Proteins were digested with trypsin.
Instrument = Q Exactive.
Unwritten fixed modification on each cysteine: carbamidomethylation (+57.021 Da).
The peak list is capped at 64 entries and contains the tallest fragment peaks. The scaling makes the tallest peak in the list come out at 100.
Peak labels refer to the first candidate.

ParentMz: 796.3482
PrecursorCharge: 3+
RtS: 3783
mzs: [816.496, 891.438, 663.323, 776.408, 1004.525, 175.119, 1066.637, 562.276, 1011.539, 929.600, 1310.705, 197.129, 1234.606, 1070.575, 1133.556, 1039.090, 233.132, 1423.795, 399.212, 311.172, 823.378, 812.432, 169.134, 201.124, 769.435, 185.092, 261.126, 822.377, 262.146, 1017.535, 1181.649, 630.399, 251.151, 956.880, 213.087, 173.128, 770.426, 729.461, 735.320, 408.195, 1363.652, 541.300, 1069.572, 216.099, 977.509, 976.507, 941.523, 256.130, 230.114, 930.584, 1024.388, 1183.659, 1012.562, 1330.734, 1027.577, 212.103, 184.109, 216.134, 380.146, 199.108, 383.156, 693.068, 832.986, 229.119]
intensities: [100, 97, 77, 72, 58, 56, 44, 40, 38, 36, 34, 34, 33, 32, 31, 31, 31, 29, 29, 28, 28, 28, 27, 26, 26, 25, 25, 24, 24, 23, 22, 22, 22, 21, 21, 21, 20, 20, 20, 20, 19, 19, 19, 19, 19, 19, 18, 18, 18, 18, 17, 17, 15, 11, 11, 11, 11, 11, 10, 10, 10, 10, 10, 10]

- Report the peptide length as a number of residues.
  Its length is 20 residues.

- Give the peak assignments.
  y1 +R at 175.119; y3 +HS at 399.212; y4 +Y at 562.276; y5 +T at 663.323; y6 +L at 776.408; y7 +D at 891.438; y8 +L at 1004.525; y9 +E at 1133.556; y10 +T at 1234.606; y11 +E at 1363.652; b2 +TP at 199.108; b3 +G at 256.130; b7 at 735.320; b9 +CE at 1024.388

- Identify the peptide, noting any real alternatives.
  TPGMSFNCEETELDLTYHSR (0.99)

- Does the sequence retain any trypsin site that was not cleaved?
  No.

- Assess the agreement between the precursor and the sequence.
  From the calculated m/z, 796.3475, an error of +0.9 ppm follows.